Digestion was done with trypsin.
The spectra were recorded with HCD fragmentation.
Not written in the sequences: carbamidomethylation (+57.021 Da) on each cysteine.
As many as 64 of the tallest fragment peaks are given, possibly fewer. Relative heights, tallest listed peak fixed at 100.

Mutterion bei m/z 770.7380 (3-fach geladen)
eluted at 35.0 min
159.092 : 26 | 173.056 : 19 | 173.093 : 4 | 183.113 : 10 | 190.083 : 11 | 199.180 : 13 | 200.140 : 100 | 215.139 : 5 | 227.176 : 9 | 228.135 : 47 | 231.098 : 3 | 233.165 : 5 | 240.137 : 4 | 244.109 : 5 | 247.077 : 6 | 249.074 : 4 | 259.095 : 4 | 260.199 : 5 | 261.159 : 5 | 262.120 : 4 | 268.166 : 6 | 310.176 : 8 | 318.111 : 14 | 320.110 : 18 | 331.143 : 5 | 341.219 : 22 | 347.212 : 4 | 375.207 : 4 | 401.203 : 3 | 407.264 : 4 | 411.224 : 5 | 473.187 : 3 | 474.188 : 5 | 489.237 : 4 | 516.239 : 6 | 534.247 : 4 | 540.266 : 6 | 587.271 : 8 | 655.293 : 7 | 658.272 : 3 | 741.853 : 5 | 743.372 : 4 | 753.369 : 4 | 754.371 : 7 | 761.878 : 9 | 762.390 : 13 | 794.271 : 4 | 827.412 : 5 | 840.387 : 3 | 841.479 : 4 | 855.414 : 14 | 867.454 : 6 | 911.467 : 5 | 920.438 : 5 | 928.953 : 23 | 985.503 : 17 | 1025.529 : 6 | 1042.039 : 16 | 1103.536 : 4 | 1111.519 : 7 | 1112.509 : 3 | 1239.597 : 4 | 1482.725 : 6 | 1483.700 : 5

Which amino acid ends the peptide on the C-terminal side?
Lysine, symbol K.

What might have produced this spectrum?
NIIIFGGINEKDEIVDETYK [very strong]

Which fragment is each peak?
a2 at 200.140, b2 at 228.135, y16 2+ at 928.953, b3 at 341.219, y17 2+ at 985.503, y18 2+ at 1042.039, y15 2+ at 855.414, int. II-CO at 199.180, int. II at 227.176, y2 at 310.176, y9 at 1111.519, y6 at 754.371, y5 at 655.293, y12 at 1482.725, y7 at 867.454, y4 at 540.266, y16-NH3 2+ at 920.438, y3 at 411.224, int. IF at 261.159, y12 2+ at 741.853, int. IF-CO at 233.165, int. IFGG at 375.207, y10 at 1239.597, y4-NH3 2+ at 262.120, int. ET at 231.098

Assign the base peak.
The ion a2 gives the peak at m/z 200.140; it corresponds to the first 2 residues (NI), charge 1+, minus CO.

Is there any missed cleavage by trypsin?
Yes; the enzyme missed 1, after K11.

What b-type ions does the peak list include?
b2 and b3.

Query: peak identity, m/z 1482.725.
m/z 1482.725 represents y12, namely the last 12 residues (NEKDEIVDETYK), charge 1+.